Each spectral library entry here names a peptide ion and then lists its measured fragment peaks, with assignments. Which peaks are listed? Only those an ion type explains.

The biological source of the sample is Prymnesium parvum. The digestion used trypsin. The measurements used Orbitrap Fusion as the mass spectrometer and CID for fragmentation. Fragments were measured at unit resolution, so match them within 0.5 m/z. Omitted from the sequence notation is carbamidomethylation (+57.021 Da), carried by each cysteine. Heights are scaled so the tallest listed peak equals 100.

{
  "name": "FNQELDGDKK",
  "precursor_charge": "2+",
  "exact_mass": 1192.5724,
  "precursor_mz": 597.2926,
  "peaks": [[257.17,18,"y2-H2O"],[262.10,18,"b2"],[275.21,26,"y2"],[372.19,13,"b3-H2O"],[447.33,28,"y4"],[562.34,15,"y5"],[588.76,100,"prec-H2O++"],[675.48,22,"y6"],[730.27,8,"b6-NH3"],[747.51,18,"b6"],[804.45,19,"y7 or b7"],[902.33,9,"b8-NH3"],[919.45,23,"b8"],[920.45,13,"b8 13C"],[932.51,17,"y8"]]
}
Reliability: almost certain

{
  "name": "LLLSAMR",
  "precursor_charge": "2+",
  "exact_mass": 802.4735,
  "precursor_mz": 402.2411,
  "peaks": [[175.12,3,"y1"],[199.18,39,"a2"],[227.17,57,"b2"],[306.12,4,"y2"],[340.22,12,"b3"],[377.20,5,"y3"],[393.11,29,"prec-H2O++"],[464.23,20,"y4"],[577.34,100,"y5"],[690.35,5,"y6"]]
}
Reliability: almost certain

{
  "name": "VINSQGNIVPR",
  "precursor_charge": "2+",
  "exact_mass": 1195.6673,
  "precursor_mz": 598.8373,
  "peaks": [[185.22,10,"a2"],[213.16,11,"b2"],[272.18,100,"y2"],[327.27,11,"b3"],[371.29,90,"y3"],[372.21,15,"y3 13C"],[397.20,7,"b4-NH3"],[414.18,8,"b4"],[484.46,6,"y4"],[492.80,20,"y9++"],[525.21,13,"b5-NH3"],[589.79,31,"prec-H2O++"],[655.42,36,"y6"],[656.43,14,"y6 13C"],[809.49,19,"b8-NH3"],[826.46,42,"b8"],[827.44,16,"b8 13C"],[870.41,8,"y8"],[908.44,23,"b9-NH3"],[909.57,9,"b9-NH3 13C"],[925.56,61,"b9"],[984.58,26,"y9"],[985.57,14,"y9 13C"]]
}
Reliability: almost certain

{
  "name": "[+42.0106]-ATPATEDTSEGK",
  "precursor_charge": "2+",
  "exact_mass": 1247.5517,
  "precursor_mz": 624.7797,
  "peaks": [[204.11,5,"y2"],[333.23,9,"y3"],[420.23,3,"y4"],[484.14,4,"b5"],[517.70,70,"y10++"],[568.26,11,"y11++"],[595.26,3,"b6-H2O"],[615.82,100,"prec-H2O++"],[765.42,3,"y7"],[829.32,3,"b8"],[866.39,3,"y8"],[916.38,4,"b9"],[1027.46,2,"b10-H2O"],[1034.47,10,"y10"],[1045.42,5,"b10"]]
}
Reliability: almost certain

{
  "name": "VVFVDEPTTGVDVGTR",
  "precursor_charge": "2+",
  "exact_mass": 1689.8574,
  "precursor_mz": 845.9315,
  "peaks": [[333.18,19,"y3"],[346.22,16,"b3"],[417.39,3,"a4"],[432.29,12,"y4"],[445.30,8,"b4"],[542.30,4,"b5-H2O"],[547.32,25,"y5"],[548.30,8,"y5 13C"],[560.32,14,"b5"],[561.20,3,"b5 13C"],[646.46,4,"y6"],[661.30,4,"a6"],[671.41,6,"b6-H2O"],[673.36,3,"y13++"],[689.34,42,"b6"],[690.33,9,"b6 13C"],[703.45,17,"y7"],[704.40,8,"y7 13C"],[746.84,25,"y14++"],[804.48,7,"y8"],[836.92,10,"prec-H2O++"],[988.49,8,"b9"],[1002.55,100,"y10"],[1003.53,42,"y10 13C"],[1045.47,3,"b10"],[1131.57,22,"y11"],[1132.60,8,"y11 13C"],[1144.48,9,"b11"],[1246.61,43,"y12"],[1247.50,21,"y12 13C"],[1328.62,5,"y13-NH3"],[1340.67,3,"b13-H2O"],[1345.82,7,"y13"],[1346.65,5,"y13 13C"],[1358.55,5,"b13"],[1492.83,3,"y14"]]
}
Reliability: almost certain